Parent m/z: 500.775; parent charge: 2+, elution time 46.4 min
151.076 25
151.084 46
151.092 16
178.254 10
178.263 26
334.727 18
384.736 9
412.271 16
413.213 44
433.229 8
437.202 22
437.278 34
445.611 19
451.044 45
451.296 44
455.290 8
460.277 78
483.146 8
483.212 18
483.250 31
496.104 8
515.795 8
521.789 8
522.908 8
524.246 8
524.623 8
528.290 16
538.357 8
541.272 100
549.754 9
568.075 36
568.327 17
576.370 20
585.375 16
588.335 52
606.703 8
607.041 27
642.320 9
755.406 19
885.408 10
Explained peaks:
413.213	b4
460.277	y4
524.246	b5-NH3
541.272	b5
588.335	y5
642.320	b6
755.406	b7
Proposed peptide: GQQVQTLQV
Assignment confidence: confident, 98%
Modifications: none; Molecular formula: C42H73N13O15; Monoisotopic mass: 999.5349 Da; Bonds covered: 4 of 8; Protein match: Nuclear transcription factor Y subunit alpha (NFYA, P23511); Residues: 46-54; Species: Homo sapiens

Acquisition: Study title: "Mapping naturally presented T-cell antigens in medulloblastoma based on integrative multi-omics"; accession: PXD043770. Taxon: Homo sapiens. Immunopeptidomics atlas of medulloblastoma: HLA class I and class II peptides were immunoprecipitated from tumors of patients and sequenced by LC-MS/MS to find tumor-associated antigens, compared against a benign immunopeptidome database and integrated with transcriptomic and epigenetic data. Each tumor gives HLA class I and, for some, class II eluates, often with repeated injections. Recorded for this sample: material: brain tumor tissue; clinical group: medulloblastoma; extract: HLA class I immunoprecipitation (W6/32). Which protease was used? None; the peptides were measured undigested. How were the spectra acquired? On Orbitrap Fusion Lumos, using CID.